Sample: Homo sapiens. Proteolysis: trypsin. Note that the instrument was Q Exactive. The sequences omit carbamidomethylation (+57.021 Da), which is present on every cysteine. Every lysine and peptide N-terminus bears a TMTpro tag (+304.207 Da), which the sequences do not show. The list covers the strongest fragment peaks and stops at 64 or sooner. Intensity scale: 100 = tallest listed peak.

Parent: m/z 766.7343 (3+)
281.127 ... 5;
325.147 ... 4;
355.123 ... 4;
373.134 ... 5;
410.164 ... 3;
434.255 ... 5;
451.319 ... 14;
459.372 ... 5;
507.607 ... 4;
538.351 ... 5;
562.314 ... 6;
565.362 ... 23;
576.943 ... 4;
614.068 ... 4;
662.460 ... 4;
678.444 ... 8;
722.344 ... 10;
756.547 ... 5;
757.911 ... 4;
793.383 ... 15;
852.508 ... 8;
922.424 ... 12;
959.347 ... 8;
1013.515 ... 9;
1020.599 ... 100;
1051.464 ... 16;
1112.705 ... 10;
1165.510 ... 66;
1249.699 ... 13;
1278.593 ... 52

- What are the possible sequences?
  EQCAEENIPASSLNK
Confidence: 99%

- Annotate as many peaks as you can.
  1020.599 y7, 1165.510 b7, 1278.593 b8, 565.362 y2, 1051.464 b6, 793.383 b4, 451.319 y1, 922.424 b5, 722.344 b3, 852.508 y5, 678.444 y3, 562.314 b2, 434.255 b1, 373.134 internal EEN, 355.123 internal EEN-H2O